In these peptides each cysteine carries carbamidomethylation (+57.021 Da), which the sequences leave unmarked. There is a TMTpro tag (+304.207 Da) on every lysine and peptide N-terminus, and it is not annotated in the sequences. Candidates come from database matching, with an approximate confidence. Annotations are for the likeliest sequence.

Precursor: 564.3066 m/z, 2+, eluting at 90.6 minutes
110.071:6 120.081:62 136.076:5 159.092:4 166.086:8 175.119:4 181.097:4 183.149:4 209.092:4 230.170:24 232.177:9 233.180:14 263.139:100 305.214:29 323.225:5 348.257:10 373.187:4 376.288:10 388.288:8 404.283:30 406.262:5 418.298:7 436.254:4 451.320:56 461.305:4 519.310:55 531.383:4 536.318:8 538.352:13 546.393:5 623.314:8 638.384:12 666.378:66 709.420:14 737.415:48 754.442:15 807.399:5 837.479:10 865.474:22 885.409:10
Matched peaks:
mz,ion
166.09,y1
263.14,y2
404.28,b1
519.31,b2
666.38,b3
737.42,b4
865.47,b5
373.19,y3-H2O
376.29,a1
638.38,a3
709.42,a4
837.48,a5
120.08,immonium F
305.21,tag ion
First choice: VDFAQPF
Confidence: 99%
Alternative assignments: none close
Modified residues: only the fixed ones | Molecular formula: C48[13C]7H79N9[15N]2O14 | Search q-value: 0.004 | Protein: Glycerol-3-phosphate acyltransferase 1, mitochondrial (Gpam, P97564) | Position in protein: 398-404 | Neutral mass: 1126.599 Da

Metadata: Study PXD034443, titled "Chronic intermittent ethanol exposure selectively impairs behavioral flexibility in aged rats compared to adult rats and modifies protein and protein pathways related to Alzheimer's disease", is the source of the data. The sample is from Rattus norvegicus. Conditions of this sample: material: hippocampus; time: aged (70 weeks old at start); tmt mix: ethanol gavage and water gavage rats; fraction: 2. Peptides were produced with trypsin as the protease. Instrument of acquisition: Q Exactive HF.